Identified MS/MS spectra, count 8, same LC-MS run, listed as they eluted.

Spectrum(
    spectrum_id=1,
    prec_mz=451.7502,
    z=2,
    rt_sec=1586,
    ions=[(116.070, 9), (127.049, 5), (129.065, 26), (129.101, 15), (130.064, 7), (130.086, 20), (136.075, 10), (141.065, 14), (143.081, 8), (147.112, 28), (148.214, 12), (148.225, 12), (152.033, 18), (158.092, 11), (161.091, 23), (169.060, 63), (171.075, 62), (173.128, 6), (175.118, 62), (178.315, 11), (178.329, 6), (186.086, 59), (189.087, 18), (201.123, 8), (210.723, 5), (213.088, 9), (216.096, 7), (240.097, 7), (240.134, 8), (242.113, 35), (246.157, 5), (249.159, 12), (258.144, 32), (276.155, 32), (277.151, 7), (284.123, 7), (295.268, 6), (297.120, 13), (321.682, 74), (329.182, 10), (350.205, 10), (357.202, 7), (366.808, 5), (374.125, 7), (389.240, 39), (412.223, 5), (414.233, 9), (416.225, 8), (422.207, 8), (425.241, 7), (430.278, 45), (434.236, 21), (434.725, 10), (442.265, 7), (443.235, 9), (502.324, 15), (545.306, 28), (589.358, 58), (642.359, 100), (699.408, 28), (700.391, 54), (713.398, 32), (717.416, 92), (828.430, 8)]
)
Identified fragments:
147.11	y1 +K
276.16	y2 +E
389.24	y3 +L
502.32	y4 +L
589.36	y5 +S
717.42	y6 +Q
186.09	b2 +GQ
129.10	y1-H2O
130.09	y1-NH3
258.14	y2-H2O
699.41	y6-H2O
700.39	y6-NH3
350.21	y6-H2O++
414.23	y7-H2O++
169.06	b2-NH3
297.12	b3-NH3
158.09	a2
443.24	precursor-NH3++
173.13	SL-CO internal
201.12	SL internal
216.10	QS internal
329.18	QSL internal
442.27	QSLL internal
Proposed peptide: GQQSLLEK
Posterior probability: 99%
Monoisotopic mass: 901.4869 Da
Matched intensity: 45%

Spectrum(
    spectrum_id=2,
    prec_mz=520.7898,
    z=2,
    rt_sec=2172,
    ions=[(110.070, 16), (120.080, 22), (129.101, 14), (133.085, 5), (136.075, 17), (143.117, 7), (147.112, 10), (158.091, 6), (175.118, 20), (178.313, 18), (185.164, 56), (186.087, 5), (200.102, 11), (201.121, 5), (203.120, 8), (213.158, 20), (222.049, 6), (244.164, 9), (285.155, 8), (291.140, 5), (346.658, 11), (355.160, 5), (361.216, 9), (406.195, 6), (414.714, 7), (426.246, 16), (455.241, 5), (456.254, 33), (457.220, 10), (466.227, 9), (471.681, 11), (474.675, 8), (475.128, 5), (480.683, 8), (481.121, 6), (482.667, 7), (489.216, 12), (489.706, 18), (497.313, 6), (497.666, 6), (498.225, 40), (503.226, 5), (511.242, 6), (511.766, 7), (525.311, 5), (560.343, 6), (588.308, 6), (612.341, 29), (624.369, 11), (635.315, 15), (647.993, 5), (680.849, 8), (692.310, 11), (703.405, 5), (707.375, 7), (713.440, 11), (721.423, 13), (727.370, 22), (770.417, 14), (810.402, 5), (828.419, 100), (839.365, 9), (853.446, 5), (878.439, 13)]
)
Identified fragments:
175.12	y1 +R
426.25	y4 +PGP
525.31	y5 +V
612.34	y6 +S
727.37	y7 +D
828.42	y8 +T
414.71	y8++
213.16	b2 +LV
158.09	y1-NH3
810.40	y8-H2O
406.20	y8-NH3++
455.24	y9-H2O++
185.16	a2
Proposed peptide: LVTDSVPGPR
Posterior probability: 99%
Monoisotopic mass: 1039.5662 Da
Matched intensity: 36%

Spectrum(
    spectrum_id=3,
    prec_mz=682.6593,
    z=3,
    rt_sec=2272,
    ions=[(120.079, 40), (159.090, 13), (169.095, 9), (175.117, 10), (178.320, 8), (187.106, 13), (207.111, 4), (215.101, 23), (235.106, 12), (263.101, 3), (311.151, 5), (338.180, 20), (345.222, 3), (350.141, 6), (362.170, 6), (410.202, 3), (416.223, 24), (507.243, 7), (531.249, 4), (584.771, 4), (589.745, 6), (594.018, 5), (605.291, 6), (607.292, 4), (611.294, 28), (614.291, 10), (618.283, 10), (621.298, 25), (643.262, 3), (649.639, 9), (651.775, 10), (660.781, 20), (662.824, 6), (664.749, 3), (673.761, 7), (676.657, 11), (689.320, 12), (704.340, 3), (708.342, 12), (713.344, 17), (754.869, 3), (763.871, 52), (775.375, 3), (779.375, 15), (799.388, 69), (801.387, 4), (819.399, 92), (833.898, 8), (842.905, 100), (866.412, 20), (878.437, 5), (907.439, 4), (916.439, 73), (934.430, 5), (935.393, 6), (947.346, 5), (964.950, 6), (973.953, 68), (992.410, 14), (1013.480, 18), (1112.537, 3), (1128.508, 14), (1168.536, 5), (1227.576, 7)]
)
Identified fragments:
175.12	y1 +R
338.18	y2 +Y
311.15	y5++ +PGE
819.40	y7 +PT
410.20	y7++
934.43	y8 +D
1168.54	y10 +PH
584.77	y10++
763.87	y13++ +TTR
799.39	y14++ +A
842.91	y15++ +S
916.44	y16++ +F
611.29	y16+++
973.95	y17++ +D
649.64	y17+++
215.10	b2 +VD
362.17	b3 +F
878.44	b8
1112.54	b10 +PH
1227.58	b11 +D
614.29	b11++
662.82	b12++ +P
713.34	b13++ +T
704.34	y6-H2O
801.39	y7-H2O
754.87	y13-H2O++
833.90	y15-H2O++
907.44	y16-H2O++
964.95	y17-H2O++
605.29	b11-H2O++
187.11	a2
676.66	precursor-H2O+++
207.11	FS-CO internal
235.11	FS internal
263.10	DF internal
120.08	imm F
Proposed peptide: VDFSATTRPHDPTPGEYR
Posterior probability: 99%
Monoisotopic mass: 2044.9603 Da
Matched intensity: 72%

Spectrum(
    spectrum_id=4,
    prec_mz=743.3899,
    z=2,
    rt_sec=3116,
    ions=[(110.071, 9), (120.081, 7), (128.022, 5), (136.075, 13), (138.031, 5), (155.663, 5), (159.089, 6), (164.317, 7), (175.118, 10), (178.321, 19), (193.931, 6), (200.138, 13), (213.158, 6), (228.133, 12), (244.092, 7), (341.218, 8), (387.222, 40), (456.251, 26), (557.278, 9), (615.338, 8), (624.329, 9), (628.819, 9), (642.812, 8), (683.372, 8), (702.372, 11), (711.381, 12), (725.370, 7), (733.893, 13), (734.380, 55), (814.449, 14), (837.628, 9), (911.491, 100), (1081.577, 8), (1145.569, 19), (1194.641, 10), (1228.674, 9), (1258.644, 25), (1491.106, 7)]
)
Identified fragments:
175.12	y1 +R
814.45	y7
911.49	y8 +P
456.25	y8++
1145.57	y10 +SM(ox)
1258.64	y11 +L
228.13	b2 +QV
341.22	b3 +L
1194.64	y11-CH4SO
557.28	b5-H2O
200.14	a2
734.38	precursor-H2O++
213.16	VL internal
Proposed peptide: QVLSM(ox)PPIINSDR
Posterior probability: 90%
Monoisotopic mass: 1484.7657 Da
Matched intensity: 55%

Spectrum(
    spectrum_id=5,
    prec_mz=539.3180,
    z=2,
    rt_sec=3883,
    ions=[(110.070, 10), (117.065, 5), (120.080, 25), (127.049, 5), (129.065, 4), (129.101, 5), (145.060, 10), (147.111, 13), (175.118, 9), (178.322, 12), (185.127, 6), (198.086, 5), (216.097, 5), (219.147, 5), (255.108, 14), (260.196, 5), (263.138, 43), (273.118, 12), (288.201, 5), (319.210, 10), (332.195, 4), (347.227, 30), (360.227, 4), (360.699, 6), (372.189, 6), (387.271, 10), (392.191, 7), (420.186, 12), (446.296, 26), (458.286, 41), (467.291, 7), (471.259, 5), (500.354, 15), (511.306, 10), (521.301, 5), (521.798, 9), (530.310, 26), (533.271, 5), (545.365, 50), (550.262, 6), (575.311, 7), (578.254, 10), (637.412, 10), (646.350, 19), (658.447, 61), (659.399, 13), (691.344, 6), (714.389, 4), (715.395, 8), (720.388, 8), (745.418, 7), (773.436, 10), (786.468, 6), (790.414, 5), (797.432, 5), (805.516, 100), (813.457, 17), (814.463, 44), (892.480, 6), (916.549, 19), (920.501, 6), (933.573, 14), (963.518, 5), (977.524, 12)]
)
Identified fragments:
147.11	y1 +K
260.20	y2 +L
347.23	y3 +S
446.30	y4 +V
545.37	y5 +V
658.45	y6 +I
805.52	y7 +F
933.57	y8 +Q
467.29	y8++
145.06	b2 +GS
273.12	b3 +Q
420.19	b4 +F
533.27	b5 +I
129.10	y1-H2O
916.55	y8-NH3
458.29	y8-H2O++
127.05	b2-H2O
255.11	b3-H2O
117.07	a2
392.19	a4
530.31	precursor-H2O++
198.09	SQ-H2O internal
216.10	SQ internal
360.23	FIV internal
120.08	imm F
Proposed peptide: GSQFIVVSLK
Posterior probability: 99%
Monoisotopic mass: 1076.6230 Da
Matched intensity: 56%

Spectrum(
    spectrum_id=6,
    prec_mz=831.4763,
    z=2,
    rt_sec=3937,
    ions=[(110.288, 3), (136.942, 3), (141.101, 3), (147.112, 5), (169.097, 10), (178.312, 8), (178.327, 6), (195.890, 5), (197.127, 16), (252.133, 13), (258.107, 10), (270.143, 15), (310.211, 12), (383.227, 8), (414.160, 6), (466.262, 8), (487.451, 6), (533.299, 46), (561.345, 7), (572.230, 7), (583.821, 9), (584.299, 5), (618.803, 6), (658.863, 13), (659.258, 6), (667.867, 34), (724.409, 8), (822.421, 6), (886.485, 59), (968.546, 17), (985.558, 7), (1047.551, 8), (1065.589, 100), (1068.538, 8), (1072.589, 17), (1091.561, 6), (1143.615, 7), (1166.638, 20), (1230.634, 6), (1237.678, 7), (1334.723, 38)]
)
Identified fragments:
147.11	y1 +K
968.55	y10
1065.59	y11 +P
533.30	y11++
1166.64	y12 +T
583.82	y12++
1237.68	y13 +A
1334.72	y14 +P
667.87	y14++
724.41	y15++ +L
466.26	y5-NH3
658.86	y14-H2O++
197.13	b2-H2O
310.21	b3-H2O
141.10	PA-CO internal
169.10	PA internal
252.13	PAT-H2O internal
270.14	PAT internal
383.23	TLPA internal
Proposed peptide: ITLPATPPLSTSAPAPK
Posterior probability: 90%
Monoisotopic mass: 1660.9400 Da
Matched intensity: 65%
Species: Rhodotorula toruloides

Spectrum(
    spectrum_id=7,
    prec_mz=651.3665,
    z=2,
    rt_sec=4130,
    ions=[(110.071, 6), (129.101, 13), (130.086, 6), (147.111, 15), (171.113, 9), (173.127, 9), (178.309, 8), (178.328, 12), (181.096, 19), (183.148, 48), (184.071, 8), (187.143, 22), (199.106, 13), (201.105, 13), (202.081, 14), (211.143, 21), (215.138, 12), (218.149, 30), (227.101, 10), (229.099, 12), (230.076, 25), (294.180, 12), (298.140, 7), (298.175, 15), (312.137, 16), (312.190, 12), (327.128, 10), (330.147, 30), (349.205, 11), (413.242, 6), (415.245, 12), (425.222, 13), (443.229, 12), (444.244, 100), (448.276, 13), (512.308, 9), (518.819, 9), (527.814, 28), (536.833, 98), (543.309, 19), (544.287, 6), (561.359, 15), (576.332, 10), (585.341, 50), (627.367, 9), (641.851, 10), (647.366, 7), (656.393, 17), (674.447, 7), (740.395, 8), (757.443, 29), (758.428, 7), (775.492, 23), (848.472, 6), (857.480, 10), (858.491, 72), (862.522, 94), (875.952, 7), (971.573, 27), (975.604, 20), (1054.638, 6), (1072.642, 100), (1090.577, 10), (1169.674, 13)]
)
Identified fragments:
147.11	y1 +K
349.21	y3 +TT
448.28	y4 +V
561.36	y5 +I
674.45	y6 +L
775.49	y7 +T
862.52	y8 +S
975.60	y9 +I
536.83	y10++ +P
230.08	b2 +ND
327.13	b3 +P
129.10	y1-H2O
130.09	y1-NH3
1054.64	y10-H2O
1169.67	y11-H2O
585.34	y11-H2O++
202.08	a2
298.18	PIS internal
512.31	PISTL internal
Proposed peptide: NDPISTLIVTTK
Posterior probability: 99%
Monoisotopic mass: 1300.7238 Da
Matched intensity: 35%
Probably co-isolated: MPTITTLVPEAK/2 at m/z 650.86, with y2 218.15, b2 229.10, b3 330.15, b4 443.23, y4 444.24, y5 543.31, y6 656.39, y7 757.44, b8 857.48, y8 858.49, y9 971.57

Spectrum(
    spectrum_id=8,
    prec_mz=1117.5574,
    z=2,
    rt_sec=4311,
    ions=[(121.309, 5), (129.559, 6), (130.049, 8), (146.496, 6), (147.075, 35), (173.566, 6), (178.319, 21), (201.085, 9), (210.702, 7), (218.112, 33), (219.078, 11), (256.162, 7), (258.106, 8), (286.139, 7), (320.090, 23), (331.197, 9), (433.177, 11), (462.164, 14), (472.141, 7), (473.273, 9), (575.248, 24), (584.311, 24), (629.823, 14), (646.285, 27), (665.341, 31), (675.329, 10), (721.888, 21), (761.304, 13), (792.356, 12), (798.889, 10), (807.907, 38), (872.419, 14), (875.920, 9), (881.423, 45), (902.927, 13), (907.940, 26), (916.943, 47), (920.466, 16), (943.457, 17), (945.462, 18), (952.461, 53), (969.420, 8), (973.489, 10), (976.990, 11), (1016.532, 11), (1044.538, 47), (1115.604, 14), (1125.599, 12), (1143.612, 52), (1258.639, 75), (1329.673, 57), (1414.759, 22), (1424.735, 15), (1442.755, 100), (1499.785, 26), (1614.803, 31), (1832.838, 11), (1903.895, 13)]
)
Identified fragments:
147.08	y1 +Q
218.11	y2 +A
331.20	y3 +L
473.27	y5 +AA
792.36	y8 +GDM(ox)
258.11	b3 +EGA
584.31	b6 +VAR
945.46	b9 +PTY
1044.54	b10 +V
1143.61	b11 +V
1258.64	b12 +D
629.82	b12++
1329.67	b13 +A
665.34	b13++
1442.76	b14 +L
721.89	b14++
1499.79	b15 +G
1614.80	b16 +D
807.91	b16++
881.42	b17++ +M(ox)
916.94	b18++ +A
1903.90	b19 +A
952.46	b19++
130.05	y1-NH3
201.09	y2-NH3
1125.60	b11-H2O
1424.74	b14-H2O
872.42	b17-H2O++
907.94	b18-H2O++
943.46	b19-H2O++
1414.76	a14
219.08	M(ox)A internal
256.16	AAL internal
286.14	VDA internal
320.09	GDM(ox) internal
433.18	LGDM(ox) internal
675.33	PTYVVD internal
Proposed peptide: EGAVARPTYVVDALGDM(ox)AALAQ
Posterior probability: 99%
Monoisotopic mass: 2233.1049 Da
Matched intensity: 80%

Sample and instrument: The study covers Yarrowia lipolytica and Rhodotorula toruloides. Conditions of this sample: strain: IFO0880; material: cells; method: label-free data-dependent acquisition, Orbitrap Fusion Lumos. Proteins were subjected to digestion with trypsin. Tandem mass spectra were obtained by HCD.